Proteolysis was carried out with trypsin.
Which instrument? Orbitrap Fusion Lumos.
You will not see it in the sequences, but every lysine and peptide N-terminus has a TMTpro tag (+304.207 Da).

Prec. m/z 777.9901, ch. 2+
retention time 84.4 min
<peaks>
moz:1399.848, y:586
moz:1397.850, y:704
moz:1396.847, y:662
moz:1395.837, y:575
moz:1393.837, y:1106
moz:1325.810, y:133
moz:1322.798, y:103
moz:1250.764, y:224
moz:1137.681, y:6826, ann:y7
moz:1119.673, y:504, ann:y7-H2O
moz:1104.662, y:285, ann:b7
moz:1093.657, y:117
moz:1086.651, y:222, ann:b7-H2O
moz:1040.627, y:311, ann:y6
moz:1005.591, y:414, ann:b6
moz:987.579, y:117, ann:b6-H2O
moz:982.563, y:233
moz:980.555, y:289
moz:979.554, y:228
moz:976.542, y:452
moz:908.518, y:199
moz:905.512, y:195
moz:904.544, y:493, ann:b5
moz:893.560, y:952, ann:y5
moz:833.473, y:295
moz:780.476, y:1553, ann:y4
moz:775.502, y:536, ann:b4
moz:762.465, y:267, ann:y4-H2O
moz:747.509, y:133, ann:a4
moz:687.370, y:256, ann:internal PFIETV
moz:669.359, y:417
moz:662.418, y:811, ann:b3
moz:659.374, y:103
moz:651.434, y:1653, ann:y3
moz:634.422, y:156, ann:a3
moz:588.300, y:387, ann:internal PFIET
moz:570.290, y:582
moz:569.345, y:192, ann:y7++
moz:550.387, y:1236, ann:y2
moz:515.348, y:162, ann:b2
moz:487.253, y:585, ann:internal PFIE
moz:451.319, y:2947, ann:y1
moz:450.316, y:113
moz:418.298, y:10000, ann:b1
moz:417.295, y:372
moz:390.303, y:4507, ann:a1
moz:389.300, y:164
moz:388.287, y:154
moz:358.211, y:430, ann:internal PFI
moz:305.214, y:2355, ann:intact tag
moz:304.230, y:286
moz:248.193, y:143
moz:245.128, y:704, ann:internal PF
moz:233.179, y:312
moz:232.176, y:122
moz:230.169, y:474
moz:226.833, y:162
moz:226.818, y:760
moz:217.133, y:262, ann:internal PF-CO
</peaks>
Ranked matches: {"IPFIETVK": "confident, 99%"}
Molecular formula: C62[13C]14H125N11[15N]4O18; Mass error: -1.4 ppm; Intensity explained: 79%; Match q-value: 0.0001